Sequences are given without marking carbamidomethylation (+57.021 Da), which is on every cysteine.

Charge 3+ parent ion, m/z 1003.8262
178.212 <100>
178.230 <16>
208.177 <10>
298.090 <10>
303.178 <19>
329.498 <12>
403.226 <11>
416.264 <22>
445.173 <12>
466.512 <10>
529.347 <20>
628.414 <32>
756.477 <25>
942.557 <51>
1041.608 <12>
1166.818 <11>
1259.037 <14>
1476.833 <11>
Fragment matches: 303.178 (y3), 416.264 (y4), 529.347 (y5), 628.414 (y6), 756.477 (y7), 942.557 (y8), 1041.608 (y9)
Top candidate: QYTSLLGK[GG]MNSEEEDEVWQVIIGAR (confidence 0.90)
Calculated monoisotopic mass: 3008.4550 Da; Cleavages seen: 7 of 24; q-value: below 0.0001; Protein match: Diablo IAP-binding mitochondrial protein (DIABLO, Q9NR28); Protein positions: 116-140

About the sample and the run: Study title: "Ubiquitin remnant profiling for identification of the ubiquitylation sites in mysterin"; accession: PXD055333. The sample under study is from Homo sapiens. Sample conditions: strain: HEK293T; material: cells; extract: K-ε-GG ubiquitin remnant peptide enrichment. Digestion: trypsin. For these measurements the instrument was Orbitrap Fusion Lumos and fragmentation was done by HCD.